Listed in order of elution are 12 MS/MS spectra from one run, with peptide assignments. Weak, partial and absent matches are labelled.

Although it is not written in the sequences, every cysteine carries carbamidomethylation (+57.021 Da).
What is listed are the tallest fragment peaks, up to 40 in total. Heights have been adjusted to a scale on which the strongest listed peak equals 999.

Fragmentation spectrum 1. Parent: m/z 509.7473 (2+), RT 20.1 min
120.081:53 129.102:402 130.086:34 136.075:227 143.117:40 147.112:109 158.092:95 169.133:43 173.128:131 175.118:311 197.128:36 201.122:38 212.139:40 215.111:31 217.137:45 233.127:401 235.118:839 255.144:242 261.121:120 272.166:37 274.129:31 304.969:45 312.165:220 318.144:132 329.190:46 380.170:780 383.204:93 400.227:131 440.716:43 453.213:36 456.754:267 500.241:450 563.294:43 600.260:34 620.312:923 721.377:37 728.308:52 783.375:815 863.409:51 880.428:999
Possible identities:
1. HPYGYAGPR at M+1, 0.99
Share of listed intensity explained: 83%
Backbone bonds with an ion: 7 of 8
From protein: SH3 domain-binding protein 2 (Sh3bp2, Q06649)
Neutral mass: 1017.480 Da (M+1 peak)
Order taken from the database: G7-P8
Annotation: {"136.075": "Imm-Y", "158.092": "y1-17", "175.118": "y1", "233.127": "int. PY-28", "235.118": "b2", "255.144": "y2-17", "261.121": "int. PY", "312.165": "y3-17", "318.144": "int. PYG", "329.190": "y3", "380.170": "b3-18", "383.204": "y4-17", "400.227": "y4", "440.716": "y8^2", "500.241": "precursor-18^2", "563.294": "y5", "600.260": "b5-18", "620.312": "y6", "728.308": "b7-18", "783.375": "y7", "863.409": "y8-17", "880.428": "y8"}

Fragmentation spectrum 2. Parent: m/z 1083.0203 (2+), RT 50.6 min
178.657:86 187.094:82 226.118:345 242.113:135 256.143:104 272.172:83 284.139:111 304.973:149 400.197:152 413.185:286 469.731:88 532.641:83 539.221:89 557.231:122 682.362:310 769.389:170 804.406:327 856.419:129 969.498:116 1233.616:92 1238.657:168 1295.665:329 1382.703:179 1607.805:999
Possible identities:
1. SGPWEPQSGPATLSSPANQPR at M+1, 0.99
Share of listed intensity explained: 78%
Backbone bonds with an ion: 10 of 20
From protein: ER degradation-enhancing alpha-mannosidase-like protein 2 (Edem2, Q8BJT9)
Neutral mass: 2164.026 Da (M+1 peak)
Order taken from the database: S1-P3, W4-E5, P6-Q7, P10-T12, P16-Q19, P20-R21
Annotation: {"226.118": "int. PQ", "242.113": "b3", "256.143": "int. PW-28", "272.172": "y2", "284.139": "int. PW", "539.221": "b5-18", "557.231": "b5", "682.362": "y6", "769.389": "y7", "804.406": "y16^2", "856.419": "y8", "969.498": "y9", "1238.657": "y12", "1295.665": "y13", "1382.703": "y14", "1607.805": "y16"}

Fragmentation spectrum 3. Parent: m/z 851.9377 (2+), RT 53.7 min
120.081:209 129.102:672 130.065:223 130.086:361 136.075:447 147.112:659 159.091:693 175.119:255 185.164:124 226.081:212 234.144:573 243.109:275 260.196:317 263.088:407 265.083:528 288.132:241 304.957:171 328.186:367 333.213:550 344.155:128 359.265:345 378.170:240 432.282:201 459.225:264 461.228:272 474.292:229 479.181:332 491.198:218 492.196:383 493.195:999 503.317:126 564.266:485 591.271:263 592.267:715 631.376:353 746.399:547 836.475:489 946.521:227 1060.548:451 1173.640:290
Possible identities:
1. WTNQLNSLN(+0.98)QAVVSK, 0.99
Precursor mass error: -4.5 ppm
Share of listed intensity explained: 41%
Backbone bonds with an ion: 11 of 14
From protein: COP9 signalosome complex subunit 2 (Cops2, P61202)
Neutral mass: 1701.861 Da
Order taken from the database: W1-T2, N3-Q4, S7-L8
Annotation: {"129.102": "y1-18", "130.086": "y1-17", "147.112": "y1", "159.091": "Imm-W", "234.144": "y2", "288.132": "b2", "333.213": "y3", "344.155": "int. TNQ", "432.282": "y4", "503.317": "y5", "631.376": "y6", "746.399": "y7", "946.521": "y9", "1060.548": "y10", "1173.640": "y11"}

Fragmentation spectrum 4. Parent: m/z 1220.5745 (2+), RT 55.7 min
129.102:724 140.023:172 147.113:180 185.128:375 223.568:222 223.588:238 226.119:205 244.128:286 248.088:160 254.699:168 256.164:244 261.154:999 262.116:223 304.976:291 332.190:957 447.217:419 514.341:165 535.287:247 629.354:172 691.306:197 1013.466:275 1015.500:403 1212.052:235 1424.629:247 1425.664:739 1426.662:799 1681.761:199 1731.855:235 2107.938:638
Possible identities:
1. LAAEAGNMTRPPTDASFNFDANK at M+2, 0.90
Share of listed intensity explained: 65%
Backbone bonds with an ion: 8 of 22
From protein: Dystrobrevin beta (Dtnb, O70585)
Neutral mass: 2439.134 Da (M+2 peak)
Order taken from the database: L1-A2, E4-R10, P11-D14, A15-F19
Annotation: {"129.102": "y1-18", "147.113": "y1", "185.128": "b2", "244.128": "y2-17", "256.164": "b3", "261.154": "y2", "262.116": "int. FN", "332.190": "y3", "447.217": "y4", "691.306": "y6-17", "1013.466": "y9", "1015.500": "b10", "1425.664": "b14", "1426.662": "b14 isotope"}

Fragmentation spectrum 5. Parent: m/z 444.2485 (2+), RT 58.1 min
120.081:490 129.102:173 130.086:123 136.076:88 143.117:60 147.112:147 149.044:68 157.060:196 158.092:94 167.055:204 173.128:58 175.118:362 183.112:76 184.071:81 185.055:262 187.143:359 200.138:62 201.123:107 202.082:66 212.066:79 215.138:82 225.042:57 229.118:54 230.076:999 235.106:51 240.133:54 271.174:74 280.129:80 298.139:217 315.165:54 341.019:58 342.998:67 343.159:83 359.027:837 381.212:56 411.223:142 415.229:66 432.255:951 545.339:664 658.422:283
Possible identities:
1. N(+0.98)NLLGSLR, 0.55
2. NN(+0.98)LLGSLR, 0.40
Localization is not certain.
From protein: Triacylglycerol hydrolase DDHD2 (Ddhd2, Q80Y98)
Neutral mass: 886.482 Da
Annotation for the leading candidate: {"158.092": "y1-17", "173.128": "int. SL-28", "175.118": "y1", "183.112": "int. SL-18", "201.123": "int. SL", "202.082": "a2", "212.066": "b2-18", "230.076": "b2", "271.174": "y2-17", "315.165": "a3", "343.159": "b3", "415.229": "y4-17", "432.255": "y4", "545.339": "y5", "658.422": "y6"}

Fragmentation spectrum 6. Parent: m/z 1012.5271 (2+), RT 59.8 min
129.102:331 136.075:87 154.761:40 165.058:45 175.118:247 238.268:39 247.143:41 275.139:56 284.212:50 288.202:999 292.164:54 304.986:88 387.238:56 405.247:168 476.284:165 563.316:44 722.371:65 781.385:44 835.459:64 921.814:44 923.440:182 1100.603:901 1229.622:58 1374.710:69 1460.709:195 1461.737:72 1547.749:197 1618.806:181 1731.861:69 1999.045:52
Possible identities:
1. KYIASSGSEPPALGYVDIR at M+1, 0.99
Share of listed intensity explained: 79%
Backbone bonds with an ion: 9 of 18
From protein: Protein Jade-1 (Jade1, Q6ZPI0)
Neutral mass: 2023.040 Da (M+1 peak)
Order taken from the database: K1-Y2, S6-E9, P10-A12, G14-D17
Annotation: {"136.075": "Imm-Y", "175.118": "y1", "275.139": "b2-17", "288.202": "y2", "292.164": "b2", "387.238": "b3-18", "405.247": "b3", "476.284": "b4", "563.316": "b5", "722.371": "y6", "835.459": "y7", "923.440": "b9", "1100.603": "y10", "1460.709": "y14", "1547.749": "y15", "1618.806": "y16", "1731.861": "y17"}

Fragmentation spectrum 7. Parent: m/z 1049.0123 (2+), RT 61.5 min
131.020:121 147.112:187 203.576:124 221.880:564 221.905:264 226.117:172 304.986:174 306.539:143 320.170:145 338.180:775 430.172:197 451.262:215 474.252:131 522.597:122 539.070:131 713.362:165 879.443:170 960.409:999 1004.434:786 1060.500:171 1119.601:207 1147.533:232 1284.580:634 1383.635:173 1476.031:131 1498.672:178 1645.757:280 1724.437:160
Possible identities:
1. VTHLFDVHSLEQSEMAPR at M+1, 0.90
Share of listed intensity explained: 40%
Backbone bonds with an ion: 8 of 17
From protein: Ubiquitin carboxyl-terminal hydrolase 30 (Usp30, A0A0G2JDF7)
Neutral mass: 2096.010 Da (M+1 peak)
Order taken from the database: V1-H3, L10-E14, M15-R18
Annotation: {"320.170": "b3-18", "338.180": "b3", "451.262": "b4", "474.252": "y4", "713.362": "b6", "1060.500": "y9", "1147.533": "y10", "1284.580": "y11", "1383.635": "y12", "1498.672": "y13", "1645.757": "y14"}

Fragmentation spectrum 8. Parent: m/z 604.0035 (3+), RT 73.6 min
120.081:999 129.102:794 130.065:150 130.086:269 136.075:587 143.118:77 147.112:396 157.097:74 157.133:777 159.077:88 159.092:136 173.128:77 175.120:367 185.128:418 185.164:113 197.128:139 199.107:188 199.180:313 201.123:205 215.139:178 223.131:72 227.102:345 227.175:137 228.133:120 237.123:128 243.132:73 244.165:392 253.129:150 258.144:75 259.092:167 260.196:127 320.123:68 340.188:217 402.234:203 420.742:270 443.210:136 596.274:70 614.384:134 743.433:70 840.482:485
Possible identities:
1. AIEEITGVGVPELVSAPK at M+1, 0.90
Share of listed intensity explained: 47%
Backbone bonds with an ion: 8 of 17
From protein: Fanconi anemia group D2 protein homolog (Fancd2, Q80V62)
Neutral mass: 1808.989 Da (M+1 peak)
Order taken from the database: A1-I2, I5-V10, L13-V14, S15-A16
Annotation: {"129.102": "y1-18", "130.086": "y1-17", "147.112": "y1", "157.133": "a2", "185.128": "b2", "244.165": "y2", "258.144": "int. TGV", "340.188": "int. PEL", "402.234": "y4", "420.742": "y8^2", "443.210": "b4", "614.384": "y6", "743.433": "y7", "840.482": "y8"}

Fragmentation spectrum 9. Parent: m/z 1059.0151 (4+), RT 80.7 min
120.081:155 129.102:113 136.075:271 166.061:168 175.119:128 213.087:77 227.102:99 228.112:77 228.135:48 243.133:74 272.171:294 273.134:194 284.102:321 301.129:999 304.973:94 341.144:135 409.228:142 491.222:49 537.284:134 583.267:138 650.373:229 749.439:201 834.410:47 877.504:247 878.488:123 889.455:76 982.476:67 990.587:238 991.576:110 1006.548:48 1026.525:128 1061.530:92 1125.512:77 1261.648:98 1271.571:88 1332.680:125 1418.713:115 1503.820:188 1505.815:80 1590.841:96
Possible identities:
1. YHPENLEVYFEDEDRAELYQVSPDSTLLQVLQHPR at M+3, 0.90
Share of listed intensity explained: 68%
Backbone bonds with an ion: 13 of 34
From protein: Tetratricopeptide repeat protein 4 (Ttc4, Q8R3H9)
Neutral mass: 4232.031 Da (M+3 peak)
Order taken from the database: Y1-H2, P3-V8, Y9-L18, Y19-V21, P23-L27
Annotation: {"120.081": "Imm-F", "136.075": "Imm-Y", "175.119": "y1", "213.087": "int. PD", "227.102": "int. PE", "228.135": "int. NL", "243.133": "int. LE", "272.171": "y2", "273.134": "a2", "301.129": "b2", "341.144": "int. PEN", "409.228": "y3", "537.284": "y4", "583.267": "int. PENLE", "650.373": "y5", "749.439": "y6", "877.504": "y7", "982.476": "b8", "990.587": "y8", "1125.512": "b18^2", "1503.820": "y13", "1590.841": "y14"}

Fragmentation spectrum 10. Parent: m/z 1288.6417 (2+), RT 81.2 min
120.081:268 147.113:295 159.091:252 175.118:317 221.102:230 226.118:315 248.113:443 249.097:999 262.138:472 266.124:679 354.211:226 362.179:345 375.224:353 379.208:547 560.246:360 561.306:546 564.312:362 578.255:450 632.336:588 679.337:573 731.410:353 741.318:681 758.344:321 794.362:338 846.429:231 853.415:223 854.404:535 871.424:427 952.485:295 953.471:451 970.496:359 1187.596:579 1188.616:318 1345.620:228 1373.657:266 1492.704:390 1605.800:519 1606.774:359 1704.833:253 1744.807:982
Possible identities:
1. QHLSEYLVLFQENQDVAWLDK at M+1, 0.99
Share of listed intensity explained: 69%
Backbone bonds with an ion: 14 of 20
From protein: Vacuolar protein sorting-associated protein 53 homolog (Vps53, Q8CCB4)
Neutral mass: 2575.269 Da (M+1 peak)
Order taken from the database: Q1-H2, S4-Y6, Q11-Q14
Annotation: {"120.081": "Imm-F", "147.113": "y1", "159.091": "Imm-W", "248.113": "b2-18", "249.097": "b2-17", "262.138": "y2", "266.124": "b2", "362.179": "b3-17", "375.224": "y3", "379.208": "b3", "561.306": "y4", "578.255": "b5-17", "632.336": "y5", "731.410": "y6", "741.318": "b6-17", "758.344": "b6", "846.429": "y7", "853.415": "b7-18", "854.404": "b7-17", "871.424": "b7", "952.485": "b8-18", "953.471": "b8-17", "970.496": "b8", "1345.620": "y11", "1492.704": "y12", "1605.800": "y13", "1704.833": "y14"}

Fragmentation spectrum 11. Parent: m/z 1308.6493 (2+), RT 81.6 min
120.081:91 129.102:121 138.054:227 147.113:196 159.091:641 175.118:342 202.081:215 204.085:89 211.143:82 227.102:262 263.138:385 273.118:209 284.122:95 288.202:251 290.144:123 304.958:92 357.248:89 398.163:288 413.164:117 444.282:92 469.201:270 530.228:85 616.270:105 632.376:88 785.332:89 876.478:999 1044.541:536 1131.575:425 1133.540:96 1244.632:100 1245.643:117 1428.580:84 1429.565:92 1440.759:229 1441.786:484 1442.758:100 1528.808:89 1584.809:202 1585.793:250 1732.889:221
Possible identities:
1. EVWPEGNAFGSPVISPGEEMQLLK at M+2, 0.90
Share of listed intensity explained: 42%
Backbone bonds with an ion: 7 of 23
From protein: Protein timeless homolog (Timeless, Q9R1X4)
Neutral mass: 2615.284 Da (M+2 peak)
Order taken from the database: E1-F9, G10-S11, P12-V13, P16-E19, M20-L23
Annotation: {"120.081": "Imm-F", "129.102": "y1-18", "147.113": "y1", "159.091": "Imm-W", "284.122": "int. PEG", "398.163": "int. PEGN", "413.164": "int. PGEE", "469.201": "int. PEGNA", "616.270": "int. PEGNAF", "632.376": "y5", "1044.541": "y9", "1131.575": "y10", "1244.632": "y11", "1245.643": "y11 isotope", "1440.759": "y13", "1584.809": "y15"}

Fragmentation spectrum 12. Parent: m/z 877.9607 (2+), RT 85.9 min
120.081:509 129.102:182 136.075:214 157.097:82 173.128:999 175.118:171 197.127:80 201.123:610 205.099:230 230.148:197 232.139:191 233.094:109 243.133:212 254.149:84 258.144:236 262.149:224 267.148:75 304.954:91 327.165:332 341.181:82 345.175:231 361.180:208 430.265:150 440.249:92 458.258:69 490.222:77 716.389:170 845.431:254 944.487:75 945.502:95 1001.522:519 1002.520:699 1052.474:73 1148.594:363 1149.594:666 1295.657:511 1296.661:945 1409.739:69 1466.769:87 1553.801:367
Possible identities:
1. TVSGIFFGVELLEEGR at M+2, 0.98
Share of listed intensity explained: 80%
Backbone bonds with an ion: 11 of 15
From protein: Ubiquitin carboxyl-terminal hydrolase CYLD (Cyld, Q80TQ2)
Neutral mass: 1753.907 Da (M+2 peak)
Order taken from the database: T1-V2, S3-G4, G8-V9
Annotation: {"120.081": "Imm-F", "129.102": "int. GV-28", "157.097": "int. GV", "173.128": "a2", "175.118": "y1", "201.123": "b2", "232.139": "y2", "243.133": "int. EL", "258.144": "int. SGI", "327.165": "b4-18", "345.175": "b4", "361.180": "y3", "430.265": "a5", "440.249": "b5-18", "458.258": "b5", "490.222": "y4", "716.389": "y6", "845.431": "y7", "1001.522": "y9", "1002.520": "y9 isotope", "1148.594": "y10", "1149.594": "y10 isotope", "1295.657": "y11", "1296.661": "y11 isotope"}

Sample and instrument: Species: Mus musculus. Conditions of this sample: material: male germ cells; fraction: fraction 3. Digestion of the proteins employed trypsin. The measurements used Q Exactive HF as the mass spectrometer and HCD for fragmentation.